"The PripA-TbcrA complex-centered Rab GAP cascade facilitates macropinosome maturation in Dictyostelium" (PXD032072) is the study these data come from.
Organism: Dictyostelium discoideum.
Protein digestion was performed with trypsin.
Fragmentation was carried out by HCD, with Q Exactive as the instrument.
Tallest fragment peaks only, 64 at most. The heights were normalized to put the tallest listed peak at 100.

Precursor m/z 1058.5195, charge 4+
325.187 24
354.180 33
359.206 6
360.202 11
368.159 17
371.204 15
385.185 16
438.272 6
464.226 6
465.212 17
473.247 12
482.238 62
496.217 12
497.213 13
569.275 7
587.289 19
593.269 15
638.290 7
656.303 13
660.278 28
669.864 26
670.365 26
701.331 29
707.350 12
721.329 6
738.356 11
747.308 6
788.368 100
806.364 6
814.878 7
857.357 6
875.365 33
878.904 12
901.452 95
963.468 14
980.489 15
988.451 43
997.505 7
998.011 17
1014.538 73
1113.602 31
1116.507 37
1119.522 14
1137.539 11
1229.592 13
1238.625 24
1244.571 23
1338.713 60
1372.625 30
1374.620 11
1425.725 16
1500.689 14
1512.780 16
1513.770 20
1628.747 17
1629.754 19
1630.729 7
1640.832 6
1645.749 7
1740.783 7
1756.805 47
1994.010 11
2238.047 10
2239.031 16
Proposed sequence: HGSTNYSQLQQQQQQPQQQPQQQSSPQVIISNNNSPR
Confidence: high
Other candidates: none in contention
Formula: C174H276N60O64
Calculated monoisotopic mass: 4230.0187 Da
Mass error: +7.1 ppm
Explained intensity: 78%
Backbone bonds with an ion: 23 of 36
Peak labels:
325.187 24 internal PQV
354.180 33 internal QQP
359.206 6 y3
360.202 11 ?
368.159 17 ?
371.204 15 ?
385.185 16 internal QQQ
438.272 6 internal PQVI
464.226 6 ?
465.212 17 ?
473.247 12 y4
482.238 62 internal QQQP
496.217 12 ?
497.213 13 b5
569.275 7 y5-H2O
587.289 19 y5
593.269 15 ?
638.290 7 ?
656.303 13 internal PQQQSS
660.278 28 b6
669.864 26 y12 2+
670.365 26 y12 2+ M+1
701.331 29 y6
707.350 12 internal PQQQPQ
721.329 6 ?
738.356 11 ?
747.308 6 b7
788.368 100 y7
806.364 6 b14-NH3 2+
814.878 7 b14 2+
857.357 6 b8-H2O
875.365 33 b8
878.904 12 b15 2+
901.452 95 y8
963.468 14 ?
980.489 15 ?
988.451 43 b9
997.505 7 y18 2+
998.011 17 ?
1014.538 73 y9
1113.602 31 y10
1116.507 37 b10
1119.522 14 b19 2+
1137.539 11 ?
1229.592 13 ?
1238.625 24 ?
1244.571 23 b11
1338.713 60 y12
1372.625 30 b12
1374.620 11 ?
1425.725 16 ?
1500.689 14 b13
1512.780 16 y14
1513.770 20 ?
1628.747 17 b14
1629.754 19 b14 M+1
1630.729 7 ?
1640.832 6 y15
1645.749 7 ?
1740.783 7 ?
1756.805 47 b15
1994.010 11 y18
2238.047 10 b19
2239.031 16 ?